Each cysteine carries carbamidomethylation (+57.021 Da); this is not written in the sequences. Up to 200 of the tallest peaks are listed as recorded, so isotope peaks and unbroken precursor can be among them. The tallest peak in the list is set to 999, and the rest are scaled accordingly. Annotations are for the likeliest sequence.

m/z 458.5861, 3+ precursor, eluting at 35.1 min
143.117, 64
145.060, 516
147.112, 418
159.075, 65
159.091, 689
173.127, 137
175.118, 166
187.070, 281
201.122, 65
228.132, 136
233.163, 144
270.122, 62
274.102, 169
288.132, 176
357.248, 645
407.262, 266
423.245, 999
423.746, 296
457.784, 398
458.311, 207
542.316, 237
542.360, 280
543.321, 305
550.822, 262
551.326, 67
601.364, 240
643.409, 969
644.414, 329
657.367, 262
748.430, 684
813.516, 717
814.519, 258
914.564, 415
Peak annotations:
  147.112 y1 +K
  357.248 y3 +PI
  542.360 y5 +GK
  643.409 y6 +T
  813.516 y8 +GI
  407.262 y8^2+
  914.564 y9 +T
  550.822 y10^2+ +W
  145.060 b2 +SG
  274.102 b3 +E
  542.316 y10-17^2+
  159.075 TG internal
  187.070 GE internal
  270.122 WT-18 internal
  288.132 WT internal
  159.091 immonium W
  551.326 y10^2+ isotope
  644.414 y6 isotope
  814.519 y8 isotope
ID: SGEWTGITGKPIK - 0.99
Chemical formula: C62H100N16O19
Mass error: +1.0 ppm
Explained intensity: 62%
Backbone bonds with an ion: 8 of 12

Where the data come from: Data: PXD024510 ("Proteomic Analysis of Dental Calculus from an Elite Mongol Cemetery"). Sample details: organism: Homo sapiens; material: dental calculus (archaeological); extract: SP3 protein extraction, trypsin digest. Proteolysis was carried out with trypsin. For these measurements the instrument was Q Exactive.